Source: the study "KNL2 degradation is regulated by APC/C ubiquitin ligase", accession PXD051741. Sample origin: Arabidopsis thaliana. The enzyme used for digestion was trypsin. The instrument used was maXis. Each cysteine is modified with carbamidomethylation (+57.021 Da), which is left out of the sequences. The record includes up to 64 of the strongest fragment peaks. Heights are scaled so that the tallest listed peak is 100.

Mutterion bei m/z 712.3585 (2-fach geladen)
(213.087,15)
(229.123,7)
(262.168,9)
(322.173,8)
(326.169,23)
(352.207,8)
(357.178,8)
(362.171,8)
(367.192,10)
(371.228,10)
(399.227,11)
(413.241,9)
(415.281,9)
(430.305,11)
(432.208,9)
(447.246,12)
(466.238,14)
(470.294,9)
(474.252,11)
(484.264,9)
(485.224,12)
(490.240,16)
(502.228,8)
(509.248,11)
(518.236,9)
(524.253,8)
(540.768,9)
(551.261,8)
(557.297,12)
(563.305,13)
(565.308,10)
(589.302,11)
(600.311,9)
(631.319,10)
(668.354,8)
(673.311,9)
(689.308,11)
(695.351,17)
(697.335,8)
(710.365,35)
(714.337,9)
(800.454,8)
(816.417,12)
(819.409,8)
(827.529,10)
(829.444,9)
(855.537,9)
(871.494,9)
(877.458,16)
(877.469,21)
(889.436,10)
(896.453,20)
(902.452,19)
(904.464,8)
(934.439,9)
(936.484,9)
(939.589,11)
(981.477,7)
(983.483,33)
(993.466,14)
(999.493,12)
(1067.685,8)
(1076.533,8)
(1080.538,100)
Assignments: {"y5": 563.305, "y6 +F": 710.365, "y7 +W": 896.453, "y8 +S": 983.483, "y9 +P": 1080.538, "y9²⁺": 540.768, "b6": 714.337, "y4-H2O": 432.208, "b2-H2O": 213.087, "b3-H2O": 326.169, "int TIPS": 399.227, "int PSWF": 518.236, "int PSWFL": 631.319}
Rank 1: ETIPSWFLSTDK, 0.90
Calculated monoisotopic mass: 1422.7031 Da
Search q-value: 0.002